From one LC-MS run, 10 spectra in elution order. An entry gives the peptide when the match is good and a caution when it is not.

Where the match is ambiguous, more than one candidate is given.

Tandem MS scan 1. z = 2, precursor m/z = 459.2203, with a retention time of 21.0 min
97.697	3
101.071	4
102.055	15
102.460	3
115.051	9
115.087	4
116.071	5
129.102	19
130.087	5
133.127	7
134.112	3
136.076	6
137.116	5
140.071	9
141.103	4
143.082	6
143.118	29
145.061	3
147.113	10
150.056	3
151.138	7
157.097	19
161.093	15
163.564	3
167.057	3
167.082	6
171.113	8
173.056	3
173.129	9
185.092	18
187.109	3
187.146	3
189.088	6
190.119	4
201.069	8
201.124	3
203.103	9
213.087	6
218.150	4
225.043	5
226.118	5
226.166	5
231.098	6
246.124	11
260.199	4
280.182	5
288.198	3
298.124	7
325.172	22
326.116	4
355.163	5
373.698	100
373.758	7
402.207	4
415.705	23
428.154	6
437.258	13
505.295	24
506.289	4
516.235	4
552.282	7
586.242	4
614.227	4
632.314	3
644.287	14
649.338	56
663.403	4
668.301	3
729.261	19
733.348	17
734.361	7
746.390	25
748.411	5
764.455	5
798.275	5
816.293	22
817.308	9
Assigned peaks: 151.138: y1; 280.182: y2; 505.295: y4; 733.348: y5; 415.705: y6^2; 185.092: b2; 133.127: y1-H2O; 134.112: y1-NH3; 167.082: b2-H2O; 157.097: a2; 101.071: imm(Q); 102.055: imm(E)
Peptide call: SPC[+125.0477]PQEK[+4.0251] (0.80); alternatively none of these (0.20)

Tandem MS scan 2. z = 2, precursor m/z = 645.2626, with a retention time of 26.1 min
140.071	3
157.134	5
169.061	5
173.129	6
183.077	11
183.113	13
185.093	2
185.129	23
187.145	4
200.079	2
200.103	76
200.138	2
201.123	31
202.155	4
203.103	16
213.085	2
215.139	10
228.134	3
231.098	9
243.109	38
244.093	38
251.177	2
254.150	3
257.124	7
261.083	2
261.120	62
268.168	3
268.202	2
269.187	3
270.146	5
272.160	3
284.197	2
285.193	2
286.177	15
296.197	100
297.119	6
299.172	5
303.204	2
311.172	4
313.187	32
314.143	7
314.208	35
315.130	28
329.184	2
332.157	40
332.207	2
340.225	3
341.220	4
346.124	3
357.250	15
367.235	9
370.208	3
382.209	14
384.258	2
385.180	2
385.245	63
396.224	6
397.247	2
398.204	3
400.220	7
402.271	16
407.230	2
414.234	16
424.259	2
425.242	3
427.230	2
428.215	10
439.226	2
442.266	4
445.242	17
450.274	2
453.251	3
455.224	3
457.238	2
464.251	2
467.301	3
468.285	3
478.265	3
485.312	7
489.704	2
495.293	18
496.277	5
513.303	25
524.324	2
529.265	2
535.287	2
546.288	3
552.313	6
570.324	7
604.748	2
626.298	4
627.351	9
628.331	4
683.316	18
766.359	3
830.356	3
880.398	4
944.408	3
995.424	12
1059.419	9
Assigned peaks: 185.129: y1; 284.197: y2; 341.220: y3; 626.298: y5; 683.316: y6; 830.356: y7; 944.408: y8; 1059.419: y9; 231.098: b2; 346.124: b3; 766.359: y7-CH4SO; 880.398: y8-CH4SO; 995.424: y9-CH4SO; 213.085: b2-H2O; 203.103: a2
Peptide call: TEDNM[+15.9949]GGC[+125.0477]GVR[+10.0083] (0.80); alternatively none of these (0.20)

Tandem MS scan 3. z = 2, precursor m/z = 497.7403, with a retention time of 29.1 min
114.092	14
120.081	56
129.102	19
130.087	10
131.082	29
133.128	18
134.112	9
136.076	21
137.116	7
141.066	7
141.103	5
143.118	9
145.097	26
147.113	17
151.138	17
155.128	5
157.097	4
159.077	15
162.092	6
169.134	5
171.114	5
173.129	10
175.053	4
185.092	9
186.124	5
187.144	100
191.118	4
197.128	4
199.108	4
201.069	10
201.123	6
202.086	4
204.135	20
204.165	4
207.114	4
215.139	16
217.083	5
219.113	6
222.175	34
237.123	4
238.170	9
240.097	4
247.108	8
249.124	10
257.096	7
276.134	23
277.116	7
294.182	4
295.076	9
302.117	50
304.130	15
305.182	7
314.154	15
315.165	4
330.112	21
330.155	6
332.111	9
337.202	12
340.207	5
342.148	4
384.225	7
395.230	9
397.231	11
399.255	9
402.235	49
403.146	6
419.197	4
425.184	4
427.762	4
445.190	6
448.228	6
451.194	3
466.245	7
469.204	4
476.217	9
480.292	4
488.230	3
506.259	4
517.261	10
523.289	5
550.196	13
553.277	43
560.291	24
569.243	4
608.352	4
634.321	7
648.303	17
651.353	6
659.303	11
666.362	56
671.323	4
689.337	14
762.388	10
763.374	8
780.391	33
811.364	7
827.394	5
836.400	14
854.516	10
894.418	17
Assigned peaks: 155.128: y1; 340.207: y3; 397.231: y4; 560.291: y5; 689.337: y6; 836.400: y7; 159.077: b2; 137.116: y1-H2O; 671.323: y6-H2O; 141.066: b2-H2O; 131.082: a2; 120.081: imm(F); 136.076: imm(Y)
Peptide call: SAFEYGGQK(+8.01) (0.90)
PTMs: a heavy SILAC label on K9
Theoretical neutral mass: 993.4647 Da
Explained intensity: 17%
Protein's organism: Homo sapiens

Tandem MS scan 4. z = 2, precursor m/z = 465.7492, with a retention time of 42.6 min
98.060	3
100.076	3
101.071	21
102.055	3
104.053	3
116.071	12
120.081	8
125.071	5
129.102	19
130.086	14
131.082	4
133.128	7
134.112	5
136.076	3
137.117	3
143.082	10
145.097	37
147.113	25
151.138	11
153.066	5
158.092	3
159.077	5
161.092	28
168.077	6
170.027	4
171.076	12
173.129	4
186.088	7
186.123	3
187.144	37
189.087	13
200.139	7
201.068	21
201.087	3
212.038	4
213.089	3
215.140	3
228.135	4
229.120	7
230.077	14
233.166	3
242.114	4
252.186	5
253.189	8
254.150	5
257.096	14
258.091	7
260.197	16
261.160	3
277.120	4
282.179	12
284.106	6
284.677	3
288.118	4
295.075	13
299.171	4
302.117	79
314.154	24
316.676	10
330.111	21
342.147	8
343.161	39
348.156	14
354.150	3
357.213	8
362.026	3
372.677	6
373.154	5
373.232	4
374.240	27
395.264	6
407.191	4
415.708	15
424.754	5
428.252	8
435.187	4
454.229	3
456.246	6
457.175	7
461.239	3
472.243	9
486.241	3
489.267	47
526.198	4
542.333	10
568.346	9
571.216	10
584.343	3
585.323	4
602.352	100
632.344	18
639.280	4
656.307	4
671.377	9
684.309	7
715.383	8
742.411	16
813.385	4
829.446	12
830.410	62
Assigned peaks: 151.138: y1; 282.179: y2; 395.264: y3; 542.333: y4; 671.377: y5; 742.411: y6; 829.446: y7; 189.087: b2; 133.128: y1-H2O; 134.112: y1-NH3; 171.076: b2-H2O; 242.114: b3-H2O; 161.092: a2; 102.055: imm(E); 104.053: imm(M); 120.081: imm(F)
Peptide call: TSAEFLMK(+4.03) (0.90)
PTMs: a SILAC label on K8
Theoretical neutral mass: 929.4830 Da
Explained intensity: 14%
Protein's organism: Homo sapiens

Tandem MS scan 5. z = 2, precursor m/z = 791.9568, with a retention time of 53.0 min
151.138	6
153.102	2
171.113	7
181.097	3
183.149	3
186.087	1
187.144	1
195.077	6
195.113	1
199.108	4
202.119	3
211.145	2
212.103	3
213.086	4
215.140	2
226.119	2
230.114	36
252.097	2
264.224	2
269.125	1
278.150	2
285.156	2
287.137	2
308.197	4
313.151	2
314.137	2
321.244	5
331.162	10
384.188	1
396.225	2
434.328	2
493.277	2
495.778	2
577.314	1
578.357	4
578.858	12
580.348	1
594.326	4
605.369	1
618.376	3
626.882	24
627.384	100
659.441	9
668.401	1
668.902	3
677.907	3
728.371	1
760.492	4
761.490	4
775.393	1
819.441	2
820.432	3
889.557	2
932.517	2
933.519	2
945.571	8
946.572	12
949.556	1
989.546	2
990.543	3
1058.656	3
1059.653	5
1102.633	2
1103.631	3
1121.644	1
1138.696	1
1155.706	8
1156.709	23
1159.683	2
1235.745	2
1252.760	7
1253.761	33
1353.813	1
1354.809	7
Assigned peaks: 151.138: y1; 264.224: y2; 321.244: y3; 434.328: y4; 659.441: y6; 760.492: y7; 945.571: y9; 1058.656: y10; 1155.706: y11; 578.357: y11^2; 1252.760: y12; 626.882: y12^2; 1353.813: y13; 230.114: b2; 331.162: b3; 1235.745: y12-NH3; 618.376: y12-NH3^2; 668.401: y13-H2O^2; 668.902: y13-NH3^2; 212.103: b2-H2O; 213.086: b2-NH3; 313.151: b3-H2O; 314.137: b3-NH3; 202.119: a2; 269.125: GQT-H2O internal; 287.137: GQT internal; 308.197: PPL internal; 384.188: GQTP internal; 396.225: PLGQ internal; 493.277: PPLGQ internal; 594.326: PPLGQT internal
Peptide call: TQTPPLGQTPQLGLK(+4.03) (0.99)
PTMs: a SILAC label on K15
Theoretical neutral mass: 1581.9028 Da
Explained intensity: 38%
Protein's organism: Homo sapiens

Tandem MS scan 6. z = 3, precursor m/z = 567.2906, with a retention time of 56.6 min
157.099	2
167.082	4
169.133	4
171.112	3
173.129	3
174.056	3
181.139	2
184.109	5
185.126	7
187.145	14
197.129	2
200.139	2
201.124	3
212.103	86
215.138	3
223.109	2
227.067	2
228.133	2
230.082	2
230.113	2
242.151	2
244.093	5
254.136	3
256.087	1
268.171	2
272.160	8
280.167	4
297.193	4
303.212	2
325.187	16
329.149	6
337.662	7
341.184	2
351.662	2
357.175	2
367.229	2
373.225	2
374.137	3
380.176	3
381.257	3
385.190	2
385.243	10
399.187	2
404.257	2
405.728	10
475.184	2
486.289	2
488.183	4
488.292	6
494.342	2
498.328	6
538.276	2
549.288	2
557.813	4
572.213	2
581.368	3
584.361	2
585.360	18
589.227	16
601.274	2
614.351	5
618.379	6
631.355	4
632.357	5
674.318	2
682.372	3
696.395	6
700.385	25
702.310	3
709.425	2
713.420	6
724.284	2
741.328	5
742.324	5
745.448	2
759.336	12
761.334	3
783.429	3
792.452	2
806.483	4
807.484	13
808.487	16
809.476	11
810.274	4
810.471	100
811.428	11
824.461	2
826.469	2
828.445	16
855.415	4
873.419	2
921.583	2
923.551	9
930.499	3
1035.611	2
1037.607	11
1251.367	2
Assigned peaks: 185.126: y1; 272.160: y2; 385.243: y3; 498.328: y4; 585.360: y5; 700.385: y6; 828.445: y7; 475.184: b4; 589.227: b5; 702.310: b6; 759.336: b7; 367.229: y3-H2O; 682.372: y6-H2O; 811.428: y7-NH3; 405.728: y7-H2O^2; 741.328: b7-H2O; 171.112: a2; 674.318: a6; 357.175: ENI internal; 374.137: PM(+15.99)E internal; 488.183: PM(+15.99)EN internal
Peptide call: TPM(+15.99)ENIGLQDSLLSR(+10.01) (0.99)
PTMs: oxidation on M3 and a heavy SILAC label on R15
Theoretical neutral mass: 1698.8486 Da
Explained intensity: 26%
Protein's organism: Homo sapiens

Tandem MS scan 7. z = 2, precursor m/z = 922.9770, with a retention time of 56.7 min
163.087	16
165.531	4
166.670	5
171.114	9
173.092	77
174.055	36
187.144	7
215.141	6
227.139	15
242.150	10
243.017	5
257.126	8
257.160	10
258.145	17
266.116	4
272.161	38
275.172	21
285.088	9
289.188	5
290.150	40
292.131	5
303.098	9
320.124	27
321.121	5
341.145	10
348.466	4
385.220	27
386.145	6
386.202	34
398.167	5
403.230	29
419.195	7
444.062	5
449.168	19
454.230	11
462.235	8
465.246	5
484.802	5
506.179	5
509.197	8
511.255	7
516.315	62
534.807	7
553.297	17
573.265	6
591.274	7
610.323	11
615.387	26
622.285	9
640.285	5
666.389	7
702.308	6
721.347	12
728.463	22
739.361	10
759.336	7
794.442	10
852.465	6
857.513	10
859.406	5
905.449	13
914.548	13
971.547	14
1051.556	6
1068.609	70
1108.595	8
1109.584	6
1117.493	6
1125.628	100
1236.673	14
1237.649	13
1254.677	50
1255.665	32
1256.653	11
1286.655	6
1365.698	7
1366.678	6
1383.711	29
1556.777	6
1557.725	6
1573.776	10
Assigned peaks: 275.172: y2; 403.230: y3; 516.315: y4; 615.387: y5; 728.463: y6; 857.513: y7; 971.547: y9; 1068.609: y10; 534.807: y10^2; 1125.628: y11; 1254.677: y12; 1383.711: y13; 1573.776: y14; 173.092: b2; 272.161: b3; 462.235: b4; 591.274: b5; 1117.493: b11; 257.160: y2-H2O; 258.145: y2-NH3; 385.220: y3-H2O; 386.202: y3-NH3; 1108.595: y11-NH3; 1236.673: y12-H2O; 1237.649: y12-NH3; 1365.698: y13-H2O; 1366.678: y13-NH3; 1556.777: y14-NH3; 573.265: b5-H2O; 702.308: b6-H2O; 759.336: b7-H2O; 171.114: AV internal; 242.150: IQ internal; 257.126: QQ internal; 290.150: VW(+3.99) internal; 292.131: W(+3.99)E-CO internal; 320.124: W(+3.99)E internal; 341.145: EGPG internal; 419.195: VW(+3.99)E internal; 449.168: W(+3.99)EE internal; 454.230: PGGEL internal; 553.297: PGGELV internal
Peptide call: TAVW(+3.99)EEGPGGELVIQQK (0.90)
PTMs: oxidation to kynurenine on W4
Theoretical neutral mass: 1843.9316 Da
Explained intensity: 73%
Protein's organism: Homo sapiens

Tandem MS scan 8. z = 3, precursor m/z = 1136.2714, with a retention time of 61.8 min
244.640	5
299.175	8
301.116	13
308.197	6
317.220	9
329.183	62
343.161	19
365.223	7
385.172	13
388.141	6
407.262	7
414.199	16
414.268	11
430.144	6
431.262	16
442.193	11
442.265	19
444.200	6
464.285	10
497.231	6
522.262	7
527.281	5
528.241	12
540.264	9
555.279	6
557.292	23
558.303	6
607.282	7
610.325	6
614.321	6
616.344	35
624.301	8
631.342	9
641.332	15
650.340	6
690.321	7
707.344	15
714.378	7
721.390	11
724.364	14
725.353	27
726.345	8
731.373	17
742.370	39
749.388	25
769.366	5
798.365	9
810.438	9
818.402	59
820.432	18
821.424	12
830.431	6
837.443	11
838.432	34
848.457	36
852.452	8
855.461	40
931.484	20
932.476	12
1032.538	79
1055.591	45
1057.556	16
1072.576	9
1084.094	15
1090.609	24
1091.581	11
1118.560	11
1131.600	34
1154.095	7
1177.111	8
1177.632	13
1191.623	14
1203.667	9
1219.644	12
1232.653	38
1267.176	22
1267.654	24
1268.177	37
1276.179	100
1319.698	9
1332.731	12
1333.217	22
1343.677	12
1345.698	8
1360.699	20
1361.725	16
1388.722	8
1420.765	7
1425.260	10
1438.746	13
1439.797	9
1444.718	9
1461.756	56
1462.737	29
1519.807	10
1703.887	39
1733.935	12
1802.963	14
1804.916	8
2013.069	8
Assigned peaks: 317.220: y3; 431.262: y4; 616.344: y6; 731.373: y7; 818.402: y8; 931.484: y9; 1032.538: y10; 1131.600: y11; 1232.653: y12; 1360.699: y13; 1461.756: y14; 1703.887: y15; 852.452: y15^2; 1802.963: y16; 2013.069: y18; 1055.591: y19^2; 1084.094: y20^2; 1177.111: y22^2; 1276.179: y24^2; 1332.731: y25^2; 1425.260: y27^2; 329.183: b3; 442.265: b4; 557.292: b5; 614.321: b6; 742.370: b7; 855.461: b8; 1343.677: y13-NH3; 1444.718: y14-NH3; 1267.176: y24-H2O^2; 1267.654: y24-NH3^2; 540.264: b5-NH3; 724.364: b7-H2O; 725.353: b7-NH3; 837.443: b8-H2O; 838.432: b8-NH3; 714.378: a7; 299.175: GQI internal; 301.116: N(+0.98)GQ internal; 308.197: PPL internal; 343.161: NIN(+0.98) internal; 385.172: PTGE internal; 414.199: IN(+0.98)GQ internal; 442.193: PTGEG internal
Peptide call: TLNIN(+0.98)GQIPTGEGPPLVK(+114.04)TQTVTISDNANAVK selected as M+1 (0.90)
PTMs: deamidation on N5 and a diglycine remnant of ubiquitin on K18
Theoretical neutral mass: 3404.7787 Da
Explained intensity: 63%
Protein's organism: Homo sapiens

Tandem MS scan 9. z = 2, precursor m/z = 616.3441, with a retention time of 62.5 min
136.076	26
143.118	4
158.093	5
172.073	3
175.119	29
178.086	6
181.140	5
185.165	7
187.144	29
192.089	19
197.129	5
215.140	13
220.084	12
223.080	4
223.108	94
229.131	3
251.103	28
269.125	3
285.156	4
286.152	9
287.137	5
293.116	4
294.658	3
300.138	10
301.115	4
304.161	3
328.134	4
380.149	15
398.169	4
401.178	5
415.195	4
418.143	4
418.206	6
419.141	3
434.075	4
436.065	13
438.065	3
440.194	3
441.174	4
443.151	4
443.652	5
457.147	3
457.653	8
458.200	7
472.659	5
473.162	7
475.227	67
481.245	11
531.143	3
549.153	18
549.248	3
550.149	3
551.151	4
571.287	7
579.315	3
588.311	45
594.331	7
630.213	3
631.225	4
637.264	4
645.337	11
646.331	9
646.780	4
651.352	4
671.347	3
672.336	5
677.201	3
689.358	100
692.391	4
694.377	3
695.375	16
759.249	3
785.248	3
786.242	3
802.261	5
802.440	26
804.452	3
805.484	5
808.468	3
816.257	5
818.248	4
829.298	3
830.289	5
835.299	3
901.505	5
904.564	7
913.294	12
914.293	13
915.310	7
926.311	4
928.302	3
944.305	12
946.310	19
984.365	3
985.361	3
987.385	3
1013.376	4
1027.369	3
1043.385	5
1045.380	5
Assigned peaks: nothing assigned
Peptide call: unassigned

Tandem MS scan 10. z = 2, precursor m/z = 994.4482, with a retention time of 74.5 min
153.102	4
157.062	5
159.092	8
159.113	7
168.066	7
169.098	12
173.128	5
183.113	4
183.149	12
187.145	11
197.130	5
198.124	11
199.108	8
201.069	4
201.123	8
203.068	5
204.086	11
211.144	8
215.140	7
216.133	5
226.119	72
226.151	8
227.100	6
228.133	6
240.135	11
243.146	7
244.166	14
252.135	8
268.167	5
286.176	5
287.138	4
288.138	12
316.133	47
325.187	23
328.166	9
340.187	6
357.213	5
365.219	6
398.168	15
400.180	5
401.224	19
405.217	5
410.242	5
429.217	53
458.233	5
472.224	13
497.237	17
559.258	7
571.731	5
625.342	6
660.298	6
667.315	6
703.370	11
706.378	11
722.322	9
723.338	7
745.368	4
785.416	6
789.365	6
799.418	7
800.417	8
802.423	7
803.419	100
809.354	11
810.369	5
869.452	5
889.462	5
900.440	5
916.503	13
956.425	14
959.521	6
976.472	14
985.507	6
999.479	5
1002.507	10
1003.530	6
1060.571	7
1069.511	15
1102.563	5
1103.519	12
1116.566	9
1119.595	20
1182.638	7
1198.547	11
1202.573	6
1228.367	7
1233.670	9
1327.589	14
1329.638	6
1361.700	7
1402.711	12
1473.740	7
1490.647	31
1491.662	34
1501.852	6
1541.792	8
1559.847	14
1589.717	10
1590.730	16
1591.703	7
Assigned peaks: 244.166: y2; 472.224: y3; 559.258: y4; 722.322: y5; 809.354: y6; 956.425: y7; 1069.511: y8; 1198.547: y9; 1327.589: y10; 1490.647: y11; 1589.717: y12; 398.168: b4; 497.237: b5; 660.298: b6; 1491.662: y11 M+1; 1590.730: y12 M+1
Peptide call: GDPQVYEELFSYSC[+125.0477]PK selected as M+1 (0.90)
Protein's organism: Homo sapiens

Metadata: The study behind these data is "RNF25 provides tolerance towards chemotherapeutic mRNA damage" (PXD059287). The sample was taken from Homo sapiens. Conditions of this sample: strain: HAP1; material: cells; dose: 5 µM; time: 4 hours; extract: diGly (ubiquitin remnant) peptide enrichment. Peptides were produced with trypsin as the protease. The measurements used Q Exactive Plus as the mass spectrometer and HCD for fragmentation.